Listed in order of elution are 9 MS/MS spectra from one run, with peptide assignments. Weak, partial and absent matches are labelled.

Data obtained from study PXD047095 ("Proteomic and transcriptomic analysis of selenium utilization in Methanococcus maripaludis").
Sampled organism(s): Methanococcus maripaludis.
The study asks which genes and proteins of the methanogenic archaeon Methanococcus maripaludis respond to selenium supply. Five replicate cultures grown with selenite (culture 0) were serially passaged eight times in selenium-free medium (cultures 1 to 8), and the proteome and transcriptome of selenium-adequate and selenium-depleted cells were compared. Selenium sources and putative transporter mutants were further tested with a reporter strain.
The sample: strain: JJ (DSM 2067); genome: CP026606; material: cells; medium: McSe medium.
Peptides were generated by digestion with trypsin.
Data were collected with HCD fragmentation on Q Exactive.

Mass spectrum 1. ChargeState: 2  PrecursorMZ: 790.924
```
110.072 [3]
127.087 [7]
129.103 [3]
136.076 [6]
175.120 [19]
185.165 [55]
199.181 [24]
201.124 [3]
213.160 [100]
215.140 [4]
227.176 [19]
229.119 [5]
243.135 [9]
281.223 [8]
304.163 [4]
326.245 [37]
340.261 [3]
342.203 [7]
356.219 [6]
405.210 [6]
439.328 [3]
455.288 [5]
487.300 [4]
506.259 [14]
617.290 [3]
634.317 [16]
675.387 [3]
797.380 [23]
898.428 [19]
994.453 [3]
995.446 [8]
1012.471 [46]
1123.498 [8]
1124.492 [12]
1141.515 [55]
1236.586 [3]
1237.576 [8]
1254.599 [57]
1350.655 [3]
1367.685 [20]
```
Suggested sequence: VLILENTYQTTER with an M+1 precursor, 0.99
Peak annotations: 136.076 (immonium Y) | 175.120 (y1) | 185.165 (a2) | 199.181 (internal-LI-CO) | 213.160 (b2) | 215.140 (internal-LE-CO) | 227.176 (internal-LI) | 243.135 (internal-LE) | 304.163 (y2) | 326.245 (b3) | 340.261 (internal-LIL) | 356.219 (internal-ILE) | 405.210 (y3) | 439.328 (b4) | 506.259 (y4) | 617.290 (y5-NH3) | 634.317 (y5) | 797.380 (y6) | 898.428 (y7) | 994.453 (y8-H2O) | 995.446 (y8-NH3) | 1012.471 (y8) | 1123.498 (y9-H2O) | 1124.492 (y9-NH3) | 1141.515 (y9) | 1236.586 (y10-H2O) | 1237.576 (y10-NH3) | 1254.599 (y10) | 1350.655 (y11-NH3) | 1367.685 (y11)

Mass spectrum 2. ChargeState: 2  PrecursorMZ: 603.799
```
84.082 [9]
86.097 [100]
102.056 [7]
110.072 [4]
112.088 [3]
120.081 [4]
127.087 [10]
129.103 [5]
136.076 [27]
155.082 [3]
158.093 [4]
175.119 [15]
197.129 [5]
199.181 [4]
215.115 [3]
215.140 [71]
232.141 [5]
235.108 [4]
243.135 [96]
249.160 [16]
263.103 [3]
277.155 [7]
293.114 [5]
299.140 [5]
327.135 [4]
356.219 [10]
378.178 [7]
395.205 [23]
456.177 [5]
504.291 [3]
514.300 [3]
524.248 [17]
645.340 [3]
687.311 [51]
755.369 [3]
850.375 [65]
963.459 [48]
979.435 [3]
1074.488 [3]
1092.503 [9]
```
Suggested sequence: LEIYYEYGR with an M+1 precursor, 0.99
Peak annotations: 86.097 (immonium L/I) | 102.056 (immonium E) | 112.088 (immonium R-NH3) | 136.076 (immonium Y) | 158.093 (y1-NH3) | 175.119 (y1) | 215.115 (y2-NH3) | 215.140 (a2) | 232.141 (y2) | 243.135 (b2) | 249.160 (internal-IY-CO) | 277.155 (internal-IY) | 293.114 (internal-YE) | 299.140 (internal-YY-CO) | 327.135 (internal-YY) | 356.219 (b3) | 378.178 (y3-NH3) | 395.205 (y3) | 456.177 (internal-YYE) | 524.248 (y4) | 687.311 (y5) | 850.375 (y6) | 963.459 (y7) | 1074.488 (y8-H2O) | 1092.503 (y8)

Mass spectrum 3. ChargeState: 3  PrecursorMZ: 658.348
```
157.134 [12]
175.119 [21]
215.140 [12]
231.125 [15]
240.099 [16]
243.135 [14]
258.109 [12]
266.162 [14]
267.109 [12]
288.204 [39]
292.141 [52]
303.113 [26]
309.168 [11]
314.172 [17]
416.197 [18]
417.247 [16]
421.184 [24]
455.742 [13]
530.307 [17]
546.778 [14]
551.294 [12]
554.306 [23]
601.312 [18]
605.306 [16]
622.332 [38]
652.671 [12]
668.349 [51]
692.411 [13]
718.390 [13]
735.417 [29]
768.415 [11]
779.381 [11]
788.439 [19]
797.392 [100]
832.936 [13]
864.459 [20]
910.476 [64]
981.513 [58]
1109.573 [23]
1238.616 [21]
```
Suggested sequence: K[+43.0058]HEIAIEQAIENHEIR, 0.60; alternatively [+43.0058]-KHEIAIEQAIENHEIR, 0.30
Peak annotations (top candidate): 175.119 (y1) | 215.140 (internal-EI-CO) | 240.099 (internal-EQ-H2O) | 243.135 (internal-EI) | 258.109 (internal-EQ) | 267.109 (internal-HE) | 288.204 (y2) | 292.141 (b2-NH3) | 309.168 (b2) | 314.172 (internal-EIA) | 417.247 (y3) | 421.184 (b3-NH3) | 455.742 (y7^2) | 546.778 (y9-NH3^2) | 551.294 (b4) | 554.306 (y4) | 601.312 (y15^3) | 605.306 (b5-NH3) | 622.332 (b5) | 652.671 (precursor-NH3^3) | 668.349 (y5) | 718.390 (b6-NH3) | 735.417 (b6) | 768.415 (y13^2) | 779.381 (y6-H2O) | 797.392 (y6) | 832.936 (y14^2) | 864.459 (b7) | 910.476 (y7) | 981.513 (y8) | 1109.573 (y9) | 1238.616 (y10)

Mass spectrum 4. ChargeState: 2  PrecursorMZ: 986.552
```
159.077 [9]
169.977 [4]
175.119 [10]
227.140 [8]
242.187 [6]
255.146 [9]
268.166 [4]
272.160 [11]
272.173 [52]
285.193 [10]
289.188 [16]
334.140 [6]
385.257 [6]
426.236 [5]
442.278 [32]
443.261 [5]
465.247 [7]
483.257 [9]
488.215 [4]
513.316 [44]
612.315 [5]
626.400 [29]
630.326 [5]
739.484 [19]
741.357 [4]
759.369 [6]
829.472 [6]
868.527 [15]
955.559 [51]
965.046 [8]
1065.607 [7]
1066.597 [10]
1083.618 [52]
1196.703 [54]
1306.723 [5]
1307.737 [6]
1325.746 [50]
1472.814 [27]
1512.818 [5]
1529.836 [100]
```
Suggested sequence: SALK[+43.0058]GFELQSEIIAGIPR, 0.90
Peak annotations: 159.077 (b2) | 175.119 (y1) | 255.146 (y2-NH3) | 268.166 (internal-GIP) | 272.160 (b3) | 272.173 (y2) | 285.193 (internal-LK[+43.0058]) | 334.140 (internal-GFE) | 385.257 (y3) | 426.236 (b4-NH3) | 442.278 (y4) | 443.261 (b4) | 483.257 (b5-NH3) | 513.316 (y5) | 626.400 (y6) | 630.326 (b6-NH3) | 739.484 (y7) | 759.369 (b7-NH3) | 868.527 (y8) | 955.559 (y9) | 1065.607 (y10-H2O) | 1066.597 (y10-NH3) | 1083.618 (y10) | 1196.703 (y11) | 1307.737 (y12-H2O) | 1325.746 (y12) | 1472.814 (y13) | 1512.818 (b14-H2O) | 1529.836 (y14)

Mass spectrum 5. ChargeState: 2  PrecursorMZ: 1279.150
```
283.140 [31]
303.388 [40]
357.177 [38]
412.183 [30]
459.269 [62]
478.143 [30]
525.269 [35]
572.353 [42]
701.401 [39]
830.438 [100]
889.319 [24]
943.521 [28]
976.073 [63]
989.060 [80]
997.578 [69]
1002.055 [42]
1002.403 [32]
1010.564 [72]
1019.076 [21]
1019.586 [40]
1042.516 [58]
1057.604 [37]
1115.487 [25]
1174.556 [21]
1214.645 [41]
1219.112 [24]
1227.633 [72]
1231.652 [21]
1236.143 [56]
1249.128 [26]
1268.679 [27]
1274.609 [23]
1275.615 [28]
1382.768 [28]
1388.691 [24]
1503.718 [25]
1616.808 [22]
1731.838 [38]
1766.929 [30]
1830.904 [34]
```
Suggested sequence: INEIGTVVDLDLTMPDPIAESSAR with an M+1 precursor, 0.60
Peak annotations: 357.177 (b3) | 830.438 (y8) | 1042.516 (y10) | 1274.609 (y12) | 1275.615 (y12+i)

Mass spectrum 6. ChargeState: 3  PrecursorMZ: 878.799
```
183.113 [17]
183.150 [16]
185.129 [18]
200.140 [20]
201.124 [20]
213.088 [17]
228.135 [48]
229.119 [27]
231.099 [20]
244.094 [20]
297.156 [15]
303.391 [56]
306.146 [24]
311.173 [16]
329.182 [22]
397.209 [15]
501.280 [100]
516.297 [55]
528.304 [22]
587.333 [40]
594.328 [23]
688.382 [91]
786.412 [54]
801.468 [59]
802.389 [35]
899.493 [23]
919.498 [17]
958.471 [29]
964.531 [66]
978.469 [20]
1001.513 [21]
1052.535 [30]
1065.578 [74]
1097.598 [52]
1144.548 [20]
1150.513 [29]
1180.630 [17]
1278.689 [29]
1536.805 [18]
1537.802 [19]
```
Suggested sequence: IATEVESEVK[+43.0058]NLNVTYLTAPMIR, 0.40
Peak annotations: 185.129 (b2) | 397.209 (b4-H2O) | 516.297 (y4) | 587.333 (y5) | 688.382 (y6) | 801.468 (y7) | 958.471 (b9) | 964.531 (y8) | 1052.535 (y18-NH3^2) | 1065.578 (y9) | 1278.689 (y11)

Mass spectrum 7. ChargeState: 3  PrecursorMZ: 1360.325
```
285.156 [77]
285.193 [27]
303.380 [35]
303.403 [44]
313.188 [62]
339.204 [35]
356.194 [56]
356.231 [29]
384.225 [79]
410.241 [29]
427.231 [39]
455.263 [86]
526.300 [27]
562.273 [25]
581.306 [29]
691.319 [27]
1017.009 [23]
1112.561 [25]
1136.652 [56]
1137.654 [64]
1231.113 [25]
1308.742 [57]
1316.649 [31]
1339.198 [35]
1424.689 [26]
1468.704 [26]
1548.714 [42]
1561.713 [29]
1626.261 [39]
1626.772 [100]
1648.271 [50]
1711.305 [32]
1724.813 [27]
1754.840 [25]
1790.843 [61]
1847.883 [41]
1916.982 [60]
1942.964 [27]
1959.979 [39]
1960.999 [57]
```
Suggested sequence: AAVAAAASGISVC[+57.0215]M[+15.9949]ATGNSNAGVN[+0.9840]GWYLSQLLHKEYHSR, 0.35; alternatively AAVAAAASGISVC[+57.0215]M[+15.9949]ATGNSNAGVNGWYLSQLLHKEYHSR with an M+1 precursor, 0.20
Peak annotations (top candidate): 285.156 (internal-AAAA) | 285.193 (a4) | 313.188 (b4) | 356.231 (a5) | 384.225 (b5) | 455.263 (b6) | 526.300 (b7) | 562.273 (y4) | 691.319 (y5) | 1724.813 (y31-H2O^2) | 1916.982 (y15)

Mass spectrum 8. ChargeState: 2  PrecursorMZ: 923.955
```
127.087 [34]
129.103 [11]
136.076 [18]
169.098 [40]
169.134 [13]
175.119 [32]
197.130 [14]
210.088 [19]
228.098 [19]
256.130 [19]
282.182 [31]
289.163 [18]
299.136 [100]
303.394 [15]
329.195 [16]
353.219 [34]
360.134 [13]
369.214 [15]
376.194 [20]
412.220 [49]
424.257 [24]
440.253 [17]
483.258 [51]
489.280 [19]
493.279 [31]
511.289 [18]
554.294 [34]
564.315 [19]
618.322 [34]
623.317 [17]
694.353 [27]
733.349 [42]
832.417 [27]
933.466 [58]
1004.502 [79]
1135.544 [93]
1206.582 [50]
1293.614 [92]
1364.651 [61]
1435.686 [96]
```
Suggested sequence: [+43.0058]-SPAIAASAMATVDELSGGR, 0.90
Peak annotations: 169.098 (internal-PA) | 175.119 (y1) | 210.088 (b2-H2O) | 228.098 (b2) | 282.182 (internal-PAI) | 289.163 (y3) | 299.136 (b3) | 353.219 (internal-PAIA) | 376.194 (y4) | 412.220 (b4) | 424.257 (internal-PAIAA) | 483.258 (b5) | 489.280 (y5) | 511.289 (internal-PAIAAS) | 554.294 (b6) | 618.322 (y6) | 623.317 (b7-H2O) | 694.353 (b8-H2O) | 733.349 (y7) | 832.417 (y8) | 933.466 (y9) | 1004.502 (y10) | 1135.544 (y11) | 1206.582 (y12) | 1293.614 (y13) | 1364.651 (y14) | 1435.686 (y15)

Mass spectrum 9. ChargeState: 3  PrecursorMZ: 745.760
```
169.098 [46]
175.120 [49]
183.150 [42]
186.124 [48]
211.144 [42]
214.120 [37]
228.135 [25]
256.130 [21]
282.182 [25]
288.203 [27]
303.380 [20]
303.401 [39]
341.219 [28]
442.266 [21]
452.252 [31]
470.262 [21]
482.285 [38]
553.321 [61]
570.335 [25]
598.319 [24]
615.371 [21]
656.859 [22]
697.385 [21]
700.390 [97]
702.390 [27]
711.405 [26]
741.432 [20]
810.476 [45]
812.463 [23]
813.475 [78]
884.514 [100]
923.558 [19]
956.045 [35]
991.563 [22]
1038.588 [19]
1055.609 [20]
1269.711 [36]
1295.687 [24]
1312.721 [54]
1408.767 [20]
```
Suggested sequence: LPASTIQVIGAEK[+100.0160]ALFAHLR, 0.80
Peak annotations: 175.120 (y1) | 183.150 (a2) | 211.144 (b2) | 256.130 (internal-PAS) | 282.182 (b3) | 288.203 (y2) | 341.219 (internal-IQV) | 442.266 (a5) | 452.252 (b5-H2O) | 470.262 (b5) | 598.319 (internal-PASTIQ) | 656.859 (y11^2) | 711.405 (b7) | 810.476 (b8) | 923.558 (b9) | 1038.588 (y8-NH3) | 1055.609 (y8) | 1295.687 (y11-NH3) | 1312.721 (y11) | 1408.767 (b13)